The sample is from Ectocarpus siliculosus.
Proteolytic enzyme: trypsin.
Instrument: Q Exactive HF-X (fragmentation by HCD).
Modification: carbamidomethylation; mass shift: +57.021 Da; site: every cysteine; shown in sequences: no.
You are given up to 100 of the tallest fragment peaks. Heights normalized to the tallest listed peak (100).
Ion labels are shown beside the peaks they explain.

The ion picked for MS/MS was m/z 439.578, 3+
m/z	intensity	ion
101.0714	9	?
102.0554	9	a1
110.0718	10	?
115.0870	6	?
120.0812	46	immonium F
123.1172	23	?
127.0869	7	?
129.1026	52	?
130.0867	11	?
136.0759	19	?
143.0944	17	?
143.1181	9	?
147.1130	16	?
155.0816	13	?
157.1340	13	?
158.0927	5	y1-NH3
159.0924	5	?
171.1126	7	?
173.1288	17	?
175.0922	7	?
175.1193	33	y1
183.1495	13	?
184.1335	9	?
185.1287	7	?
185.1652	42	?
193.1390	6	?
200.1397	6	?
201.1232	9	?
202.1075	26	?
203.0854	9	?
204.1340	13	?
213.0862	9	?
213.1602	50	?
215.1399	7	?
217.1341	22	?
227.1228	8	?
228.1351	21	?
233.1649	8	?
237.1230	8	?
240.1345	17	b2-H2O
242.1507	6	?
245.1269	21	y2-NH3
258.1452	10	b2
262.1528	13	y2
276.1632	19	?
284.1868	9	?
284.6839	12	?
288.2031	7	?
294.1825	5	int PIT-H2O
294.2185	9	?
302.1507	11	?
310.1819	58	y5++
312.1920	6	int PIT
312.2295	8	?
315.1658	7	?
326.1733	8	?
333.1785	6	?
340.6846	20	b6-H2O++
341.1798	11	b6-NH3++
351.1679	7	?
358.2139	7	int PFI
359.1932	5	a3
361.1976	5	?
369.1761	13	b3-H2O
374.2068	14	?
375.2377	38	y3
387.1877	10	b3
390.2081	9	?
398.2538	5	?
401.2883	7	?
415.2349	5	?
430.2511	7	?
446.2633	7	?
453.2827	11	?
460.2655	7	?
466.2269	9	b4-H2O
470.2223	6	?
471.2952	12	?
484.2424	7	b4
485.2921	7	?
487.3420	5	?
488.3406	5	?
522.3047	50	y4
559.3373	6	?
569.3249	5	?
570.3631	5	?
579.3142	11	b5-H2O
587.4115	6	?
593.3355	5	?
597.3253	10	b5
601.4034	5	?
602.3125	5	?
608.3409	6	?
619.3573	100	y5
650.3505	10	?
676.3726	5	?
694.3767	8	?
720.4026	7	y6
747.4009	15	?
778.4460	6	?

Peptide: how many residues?
It contains 11 residues.

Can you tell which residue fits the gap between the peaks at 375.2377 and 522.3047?
The match is phenylalanine (F): gap 147.0670, residue mass 147.0684.

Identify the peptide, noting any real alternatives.
EKEPITPFISR - 0.99

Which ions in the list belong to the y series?
y1, y2, y3, y4, y5 and y6.

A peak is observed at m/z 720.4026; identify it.
Ion y6 is the peak at m/z 720.4026: the last 6 residues (TPFISR), charge 1+.

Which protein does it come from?
Predicted ATPase of the ABC class (Esi_0280_0006, D7FUV6), residues 68 to 78.